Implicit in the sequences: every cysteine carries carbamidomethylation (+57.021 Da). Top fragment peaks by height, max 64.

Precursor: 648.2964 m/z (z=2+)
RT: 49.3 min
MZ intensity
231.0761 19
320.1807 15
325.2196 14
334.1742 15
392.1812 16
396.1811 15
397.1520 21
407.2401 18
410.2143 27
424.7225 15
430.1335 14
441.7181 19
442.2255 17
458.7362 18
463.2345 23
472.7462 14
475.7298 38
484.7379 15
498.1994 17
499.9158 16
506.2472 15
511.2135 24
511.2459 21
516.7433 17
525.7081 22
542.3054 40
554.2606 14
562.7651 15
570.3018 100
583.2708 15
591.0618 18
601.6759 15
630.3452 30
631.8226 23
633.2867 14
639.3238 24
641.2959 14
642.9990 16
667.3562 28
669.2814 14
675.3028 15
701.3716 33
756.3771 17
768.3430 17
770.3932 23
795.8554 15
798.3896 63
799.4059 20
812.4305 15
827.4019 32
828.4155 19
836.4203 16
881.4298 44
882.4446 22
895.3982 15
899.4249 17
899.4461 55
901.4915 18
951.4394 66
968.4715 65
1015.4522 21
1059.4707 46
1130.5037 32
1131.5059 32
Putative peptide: LVHGYPMTCAF - 0.99
Modified residues: only the fixed ones
Molecular formula: C59H86N14O15S2
Calculated mass: 1294.5839 Da
Explained intensity: 33%
Protein: Sulfotransferase 1B1 (SULT1B1, O43704)
Protein positions: 14-24
Neutral mass: 1294.578 Da
Termini: one end was not made by the enzyme
Residues the ladder does not order: L1-G4
Assigned peaks: 397.1520 is y3 | 498.1994 is y4 | 407.2401 is b4 | 570.3018 is b5 | 667.3562 is b6 | 798.3896 is b7 | 899.4461 is b8 | 1059.4707 is b9 | 1130.5037 is b10 | 881.4298 is b8-H2O | 542.3054 is a5 | 770.3932 is a7 | 1131.5059 is b10 isotope

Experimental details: Species of origin: Homo sapiens. The sample: material: esophagogastric junction tissue. Digestion enzyme: trypsin. Recorded on autoflex.